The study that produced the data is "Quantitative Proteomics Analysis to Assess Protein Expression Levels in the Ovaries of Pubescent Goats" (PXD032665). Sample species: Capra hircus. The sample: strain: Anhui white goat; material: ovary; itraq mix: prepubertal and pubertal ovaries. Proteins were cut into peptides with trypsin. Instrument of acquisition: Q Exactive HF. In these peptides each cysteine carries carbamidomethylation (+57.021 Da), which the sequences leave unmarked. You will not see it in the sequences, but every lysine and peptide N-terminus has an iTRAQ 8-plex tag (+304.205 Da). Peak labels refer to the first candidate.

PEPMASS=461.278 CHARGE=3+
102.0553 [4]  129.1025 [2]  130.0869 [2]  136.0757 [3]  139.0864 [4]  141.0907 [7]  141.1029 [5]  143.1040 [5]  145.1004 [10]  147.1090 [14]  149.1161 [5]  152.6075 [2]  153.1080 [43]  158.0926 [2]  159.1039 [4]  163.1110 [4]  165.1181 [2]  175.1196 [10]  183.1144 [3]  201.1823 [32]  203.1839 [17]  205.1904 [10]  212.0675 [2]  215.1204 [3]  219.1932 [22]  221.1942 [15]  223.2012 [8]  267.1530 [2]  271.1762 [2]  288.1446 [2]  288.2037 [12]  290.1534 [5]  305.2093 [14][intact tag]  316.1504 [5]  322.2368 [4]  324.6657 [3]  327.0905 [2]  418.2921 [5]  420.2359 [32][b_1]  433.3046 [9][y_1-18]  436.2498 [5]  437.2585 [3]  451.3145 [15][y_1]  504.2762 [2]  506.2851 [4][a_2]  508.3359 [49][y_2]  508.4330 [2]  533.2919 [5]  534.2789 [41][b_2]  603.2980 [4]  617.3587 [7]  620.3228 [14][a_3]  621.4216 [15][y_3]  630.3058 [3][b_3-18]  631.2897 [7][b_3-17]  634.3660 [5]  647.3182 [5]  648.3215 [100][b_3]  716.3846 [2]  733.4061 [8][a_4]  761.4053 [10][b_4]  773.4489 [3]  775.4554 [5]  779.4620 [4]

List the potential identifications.
DNNLLGK
ID confidence: confident, 99%

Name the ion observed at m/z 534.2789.
Identity of m/z 534.2789: b_2 - the first 2 residues (DN), charge 1+.